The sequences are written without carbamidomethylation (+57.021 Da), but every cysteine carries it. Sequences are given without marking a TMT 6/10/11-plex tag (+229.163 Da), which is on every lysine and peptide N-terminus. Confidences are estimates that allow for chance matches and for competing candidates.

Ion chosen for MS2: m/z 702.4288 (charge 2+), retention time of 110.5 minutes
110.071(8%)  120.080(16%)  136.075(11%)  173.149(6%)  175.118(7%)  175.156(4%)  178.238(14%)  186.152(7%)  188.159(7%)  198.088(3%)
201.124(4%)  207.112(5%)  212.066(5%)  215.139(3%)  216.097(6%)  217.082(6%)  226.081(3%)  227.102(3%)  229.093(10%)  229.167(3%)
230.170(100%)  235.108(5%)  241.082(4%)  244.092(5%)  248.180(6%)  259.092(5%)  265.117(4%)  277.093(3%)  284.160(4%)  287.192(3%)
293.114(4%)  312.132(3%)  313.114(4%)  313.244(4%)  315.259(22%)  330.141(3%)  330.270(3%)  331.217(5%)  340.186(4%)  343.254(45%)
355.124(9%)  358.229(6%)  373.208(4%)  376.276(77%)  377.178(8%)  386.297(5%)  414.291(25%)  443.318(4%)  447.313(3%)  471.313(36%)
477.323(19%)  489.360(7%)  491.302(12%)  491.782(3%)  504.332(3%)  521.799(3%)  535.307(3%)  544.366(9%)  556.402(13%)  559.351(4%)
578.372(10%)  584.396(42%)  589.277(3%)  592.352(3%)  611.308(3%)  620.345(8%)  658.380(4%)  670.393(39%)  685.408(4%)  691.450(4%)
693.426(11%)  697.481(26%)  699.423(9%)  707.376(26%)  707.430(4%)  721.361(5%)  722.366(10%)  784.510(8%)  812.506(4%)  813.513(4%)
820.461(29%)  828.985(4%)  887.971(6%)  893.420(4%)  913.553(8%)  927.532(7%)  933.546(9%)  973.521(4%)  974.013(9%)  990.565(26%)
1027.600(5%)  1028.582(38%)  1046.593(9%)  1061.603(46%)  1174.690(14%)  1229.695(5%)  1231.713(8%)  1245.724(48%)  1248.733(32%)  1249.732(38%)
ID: LGALDIDTK (confidence 85%) / LAGLDIDTK (confidence 10%)
Modified residues: only the fixed ones | Molecular formula: C57[13C]8H112N12[15N]2O19 | Monoisotopic mass: 1402.8437 Da | Share of listed intensity explained: 44% | Bond coverage: 7 of 8 | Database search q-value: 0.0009
Interpreted peaks (top candidate): y1 (376.28) | y2 (477.32) | y3 (592.35) | y5 (820.46) | y6 (933.55) | y8 (1061.60) | b1 (343.25) | b3 (471.31) | b4 (584.40) | b5 (699.42) | b6 (812.51) | b7 (927.53) | b8 (1028.58) | a1 (315.26) | a3 (443.32) | a4 (556.40) | a6 (784.51) | parent-H2O^2 (693.43) | whole tag (230.17) | b6 M+1 (813.51)

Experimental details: Sample organism: Felis catus. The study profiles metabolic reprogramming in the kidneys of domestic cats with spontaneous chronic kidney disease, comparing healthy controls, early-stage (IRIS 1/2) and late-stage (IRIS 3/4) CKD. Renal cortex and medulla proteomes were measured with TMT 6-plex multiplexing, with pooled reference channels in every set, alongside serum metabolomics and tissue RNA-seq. Sample details: material: kidney cortex. Protease: trypsin. Instrument: Orbitrap Fusion Lumos.